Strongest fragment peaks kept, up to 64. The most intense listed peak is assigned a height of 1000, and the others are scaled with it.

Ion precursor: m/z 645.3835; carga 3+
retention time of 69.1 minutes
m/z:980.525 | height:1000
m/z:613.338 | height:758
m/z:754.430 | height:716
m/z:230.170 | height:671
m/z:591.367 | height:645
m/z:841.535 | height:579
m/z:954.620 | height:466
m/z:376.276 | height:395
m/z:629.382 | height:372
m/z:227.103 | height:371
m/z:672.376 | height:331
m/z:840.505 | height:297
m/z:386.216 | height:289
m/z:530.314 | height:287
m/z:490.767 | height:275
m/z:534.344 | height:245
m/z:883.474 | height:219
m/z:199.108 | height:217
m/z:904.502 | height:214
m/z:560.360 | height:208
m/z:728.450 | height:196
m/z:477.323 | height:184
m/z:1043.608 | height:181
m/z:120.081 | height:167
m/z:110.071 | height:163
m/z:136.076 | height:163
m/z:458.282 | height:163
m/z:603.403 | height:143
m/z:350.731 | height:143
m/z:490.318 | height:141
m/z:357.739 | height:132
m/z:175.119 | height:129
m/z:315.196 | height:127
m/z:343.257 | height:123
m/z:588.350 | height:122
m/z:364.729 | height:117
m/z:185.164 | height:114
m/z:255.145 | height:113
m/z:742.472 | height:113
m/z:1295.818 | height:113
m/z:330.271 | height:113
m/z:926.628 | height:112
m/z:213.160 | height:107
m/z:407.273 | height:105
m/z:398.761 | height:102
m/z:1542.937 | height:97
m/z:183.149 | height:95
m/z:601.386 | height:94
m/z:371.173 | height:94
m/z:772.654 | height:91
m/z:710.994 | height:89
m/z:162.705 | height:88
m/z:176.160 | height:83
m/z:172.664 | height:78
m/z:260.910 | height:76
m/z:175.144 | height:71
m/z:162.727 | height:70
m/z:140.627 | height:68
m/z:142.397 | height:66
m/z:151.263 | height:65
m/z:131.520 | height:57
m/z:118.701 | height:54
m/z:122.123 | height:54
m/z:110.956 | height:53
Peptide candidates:
#1 VGDK(tmt)VLLPEYGGTK(tmt) 0.99
Mods: a TMT 6/10/11-plex tag on K4 and a TMT 6/10/11-plex tag on K14 | Theoretical neutral mass: 1933.1290 Da | Mass error: -0.2 ppm | Share of listed intensity explained: 57% | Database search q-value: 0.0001 | Observed mass: 1933.129 Da
Ion assignments:
m/z:980.525 | height:1000 | annotation:y7
m/z:613.338 | height:758 | annotation:n/a
m/z:754.430 | height:716 | annotation:y5
m/z:230.170 | height:671 | annotation:whole tag
m/z:591.367 | height:645 | annotation:y4
m/z:841.535 | height:579 | annotation:b6
m/z:954.620 | height:466 | annotation:b7
m/z:376.276 | height:395 | annotation:y1
m/z:629.382 | height:372 | annotation:b4
m/z:227.103 | height:371 | annotation:internal PE
m/z:672.376 | height:331 | annotation:n/a
m/z:840.505 | height:297 | annotation:n/a
m/z:386.216 | height:289 | annotation:n/a
m/z:530.314 | height:287 | annotation:internal GDK(tmt)
m/z:490.767 | height:275 | annotation:y7^2
m/z:534.344 | height:245 | annotation:y3
m/z:883.474 | height:219 | annotation:y6
m/z:199.108 | height:217 | annotation:internal PE-CO
m/z:904.502 | height:214 | annotation:n/a
m/z:560.360 | height:208 | annotation:n/a
m/z:728.450 | height:196 | annotation:b5
m/z:477.323 | height:184 | annotation:y2
m/z:1043.608 | height:181 | annotation:n/a
m/z:120.081 | height:167 | annotation:n/a
m/z:110.071 | height:163 | annotation:n/a
m/z:136.076 | height:163 | annotation:imm(Y)
m/z:458.282 | height:163 | annotation:n/a
m/z:603.403 | height:143 | annotation:n/a
m/z:350.731 | height:143 | annotation:n/a
m/z:490.318 | height:141 | annotation:n/a
m/z:357.739 | height:132 | annotation:n/a
m/z:175.119 | height:129 | annotation:n/a
m/z:315.196 | height:127 | annotation:b4^2
m/z:343.257 | height:123 | annotation:n/a
m/z:588.350 | height:122 | annotation:n/a
m/z:364.729 | height:117 | annotation:b5^2
m/z:185.164 | height:114 | annotation:internal VL-CO
m/z:255.145 | height:113 | annotation:n/a
m/z:742.472 | height:113 | annotation:n/a
m/z:1295.818 | height:113 | annotation:n/a
m/z:330.271 | height:113 | annotation:n/a
m/z:926.628 | height:112 | annotation:a7
m/z:213.160 | height:107 | annotation:internal VL
m/z:407.273 | height:105 | annotation:n/a
m/z:398.761 | height:102 | annotation:n/a
m/z:1542.937 | height:97 | annotation:n/a
m/z:183.149 | height:95 | annotation:n/a
m/z:601.386 | height:94 | annotation:a4
m/z:371.173 | height:94 | annotation:n/a
m/z:772.654 | height:91 | annotation:n/a
m/z:710.994 | height:89 | annotation:n/a
m/z:162.705 | height:88 | annotation:n/a
m/z:176.160 | height:83 | annotation:n/a
m/z:172.664 | height:78 | annotation:n/a
m/z:260.910 | height:76 | annotation:n/a
m/z:175.144 | height:71 | annotation:n/a
m/z:162.727 | height:70 | annotation:n/a
m/z:140.627 | height:68 | annotation:n/a
m/z:142.397 | height:66 | annotation:n/a
m/z:151.263 | height:65 | annotation:n/a
m/z:131.520 | height:57 | annotation:n/a
m/z:118.701 | height:54 | annotation:n/a
m/z:122.123 | height:54 | annotation:n/a
m/z:110.956 | height:53 | annotation:n/a

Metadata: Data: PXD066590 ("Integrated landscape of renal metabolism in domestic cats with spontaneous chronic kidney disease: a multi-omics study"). Organism of origin: Felis catus. Conditions of this sample: material: kidney medulla. Proteins were proteolysed with trypsin. The instrument was Orbitrap Fusion Lumos.